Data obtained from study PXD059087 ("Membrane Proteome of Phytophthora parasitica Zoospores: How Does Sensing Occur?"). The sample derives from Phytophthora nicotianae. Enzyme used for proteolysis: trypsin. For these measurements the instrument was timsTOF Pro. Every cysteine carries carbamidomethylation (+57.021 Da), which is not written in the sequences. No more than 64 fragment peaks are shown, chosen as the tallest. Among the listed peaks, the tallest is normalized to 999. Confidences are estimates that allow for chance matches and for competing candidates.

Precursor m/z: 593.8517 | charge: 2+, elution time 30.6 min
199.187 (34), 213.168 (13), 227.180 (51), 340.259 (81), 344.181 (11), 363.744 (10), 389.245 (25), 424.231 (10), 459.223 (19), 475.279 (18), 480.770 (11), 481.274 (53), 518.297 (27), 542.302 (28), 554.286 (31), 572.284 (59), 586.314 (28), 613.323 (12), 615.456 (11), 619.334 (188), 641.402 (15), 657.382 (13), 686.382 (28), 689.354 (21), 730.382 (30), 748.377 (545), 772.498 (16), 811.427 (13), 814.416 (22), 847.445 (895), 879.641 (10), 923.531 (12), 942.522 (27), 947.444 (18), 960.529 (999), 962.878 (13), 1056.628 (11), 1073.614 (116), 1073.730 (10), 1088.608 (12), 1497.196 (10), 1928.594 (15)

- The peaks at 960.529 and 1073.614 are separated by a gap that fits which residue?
  Observed 113.085, residue mass 113.084, matched to leucine or isoleucine (L/I).

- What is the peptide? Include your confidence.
  LLLVETELEK
Match confidence: secure

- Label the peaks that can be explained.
  y8 = 960.529, y7 = 847.445, y6 = 748.377, y5 = 619.334, y9 = 1073.614, b3 = 340.259, b2 = 227.180, y8-H2O = 942.522, y3 = 389.245, y8++ = 480.770, TEL internal = 344.181, y7++ = 424.231

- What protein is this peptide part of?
  HECT-type E3 ubiquitin transferase (L916_12477, W2IPE2), residues 75 to 84; it is shared, with other genes numbering 4.

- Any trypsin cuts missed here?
  The peptide contains none.

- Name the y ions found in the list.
  y3, y5, y6, y7, y8 and y9.

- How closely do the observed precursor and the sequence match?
  By calculation the m/z is 593.8501, which means an error of +2.7 ppm.